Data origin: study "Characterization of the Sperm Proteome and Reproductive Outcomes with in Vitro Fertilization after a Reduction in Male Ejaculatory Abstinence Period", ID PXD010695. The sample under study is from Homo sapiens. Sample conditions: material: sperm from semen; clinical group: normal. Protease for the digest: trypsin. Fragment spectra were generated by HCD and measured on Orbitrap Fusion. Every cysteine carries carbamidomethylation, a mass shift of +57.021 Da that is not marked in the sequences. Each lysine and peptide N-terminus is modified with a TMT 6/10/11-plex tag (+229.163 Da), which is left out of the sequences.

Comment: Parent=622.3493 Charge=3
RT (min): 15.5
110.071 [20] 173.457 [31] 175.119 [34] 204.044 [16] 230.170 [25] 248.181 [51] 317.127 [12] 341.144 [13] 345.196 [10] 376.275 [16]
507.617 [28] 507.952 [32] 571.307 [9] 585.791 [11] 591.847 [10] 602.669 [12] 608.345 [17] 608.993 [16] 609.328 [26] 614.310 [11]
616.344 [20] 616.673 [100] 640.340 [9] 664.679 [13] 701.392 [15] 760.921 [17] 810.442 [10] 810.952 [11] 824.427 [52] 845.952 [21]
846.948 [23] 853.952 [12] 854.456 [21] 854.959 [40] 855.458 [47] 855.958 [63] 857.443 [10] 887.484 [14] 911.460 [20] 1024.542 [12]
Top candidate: DVKREEGEAFAR (90%)
Formula: C75[13C]8H135N21[15N]2O25
Calculated mass: 1864.0209 Da
Precursor mass error: +2.8 ppm
Intensity explained: 34%
Cleavages seen: 4 of 11
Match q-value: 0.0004
Protein match: Ras-related protein Rab-2B (RAB2B, Q8WUD1)
Residues: 128-139
Neutral mass: 1864.026 Da
Order not shown by the fragments: V2-E8, A9-F10
Peaks accounted for: 175.119 -> y1, 760.921 -> y11++, 507.617 -> y11+++, 345.196 -> b1, 701.392 -> b8++, 810.442 -> b10++, 845.952 -> b11++, 616.344 -> precursor-H2O+++, 616.673 -> precursor-NH3+++, 230.170 -> intact tag, 507.952 -> y11+++ M+1